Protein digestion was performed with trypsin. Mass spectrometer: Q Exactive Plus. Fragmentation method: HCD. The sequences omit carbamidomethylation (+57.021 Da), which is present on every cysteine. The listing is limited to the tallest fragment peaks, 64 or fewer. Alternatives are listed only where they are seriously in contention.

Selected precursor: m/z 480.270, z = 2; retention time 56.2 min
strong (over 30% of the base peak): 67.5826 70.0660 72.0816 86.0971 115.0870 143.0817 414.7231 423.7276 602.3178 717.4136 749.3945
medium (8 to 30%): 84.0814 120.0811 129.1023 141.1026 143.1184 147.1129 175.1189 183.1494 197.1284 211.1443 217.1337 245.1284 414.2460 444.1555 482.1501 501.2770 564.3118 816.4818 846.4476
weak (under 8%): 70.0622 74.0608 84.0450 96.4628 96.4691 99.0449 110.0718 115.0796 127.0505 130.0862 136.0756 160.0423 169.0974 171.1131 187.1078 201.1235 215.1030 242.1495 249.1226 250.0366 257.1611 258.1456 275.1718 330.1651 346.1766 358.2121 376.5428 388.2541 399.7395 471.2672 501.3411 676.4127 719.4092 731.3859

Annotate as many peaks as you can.
mz,ion
175.1189,y(1) +R
414.2460,y(4) +PAA
501.2770,y(5) +S
749.3945,y(7) +FT
846.4476,y(8) +P
423.7276,y(8) 2+
211.1443,b(2) +LP
358.2121,b(3) +F
731.3859,y(7)-H2O
414.7231,y(8)-H2O 2+
183.1494,a(2)
471.2672,prec-H2O 2+
141.1026,internal PA-CO
169.0974,internal PA
217.1337,internal PF-CO
245.1284,internal PF
249.1226,internal FT
346.1766,internal PFT
70.0660,immonium P
74.0608,immonium T
86.0971,immonium L/I
120.0811,immonium F

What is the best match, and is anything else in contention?
  LPFTSPAAR - 99%
Looks chimeric with: AAVDTLLQK, charge 2, m/z 479.78; its peaks: b(2) 143.0817, y(1) 147.1129, b(3) 242.1495, y(2) 275.1718, y(3) 388.2541, y(4) 501.3411, y(6) 717.4136, y(7) 816.4818